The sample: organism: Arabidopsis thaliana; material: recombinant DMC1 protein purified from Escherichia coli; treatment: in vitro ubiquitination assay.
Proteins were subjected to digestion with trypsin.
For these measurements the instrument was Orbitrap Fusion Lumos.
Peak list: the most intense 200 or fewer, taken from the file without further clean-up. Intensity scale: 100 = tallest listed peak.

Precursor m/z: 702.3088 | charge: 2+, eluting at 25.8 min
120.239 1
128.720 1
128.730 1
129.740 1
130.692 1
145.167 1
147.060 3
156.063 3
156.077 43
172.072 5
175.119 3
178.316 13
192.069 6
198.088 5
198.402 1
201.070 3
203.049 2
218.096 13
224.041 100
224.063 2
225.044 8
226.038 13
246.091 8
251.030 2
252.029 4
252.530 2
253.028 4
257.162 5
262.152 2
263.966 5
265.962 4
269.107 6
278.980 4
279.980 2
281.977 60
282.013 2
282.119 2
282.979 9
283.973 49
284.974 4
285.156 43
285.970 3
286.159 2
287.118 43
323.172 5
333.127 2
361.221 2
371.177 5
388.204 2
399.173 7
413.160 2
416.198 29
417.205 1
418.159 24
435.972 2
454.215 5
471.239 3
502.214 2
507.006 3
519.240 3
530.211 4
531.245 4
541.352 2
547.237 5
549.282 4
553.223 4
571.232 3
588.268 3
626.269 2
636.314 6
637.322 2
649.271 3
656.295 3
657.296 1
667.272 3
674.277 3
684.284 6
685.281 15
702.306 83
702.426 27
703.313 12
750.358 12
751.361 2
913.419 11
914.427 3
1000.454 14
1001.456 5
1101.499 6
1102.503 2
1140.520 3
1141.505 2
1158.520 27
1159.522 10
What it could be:
1) AC(+71.04)GTSYNSGMVSR, high
Theoretical neutral mass: 1402.5969 Da
Intensity explained: 25%
Bonds covered: 10 of 12
Neutral mass: 1402.603 Da
Termini: one end was not made by the enzyme
Residues whose order the peaks leave open: A1-C2, G9-M10
Matched peaks:
175.119 y1
218.096 a2
246.091 b2
262.152 y2
361.221 y3
549.282 y5
636.314 y6
637.322 y6 13C
702.306 parent²⁺
750.358 y7
751.361 y7 13C
913.419 y8
914.427 y8 13C
1000.454 y9
1001.456 y9 13C
1101.499 y10
1102.503 y10 13C
1140.520 y11-H2O
1141.505 y11-NH3
1158.520 y11
1159.522 y11 13C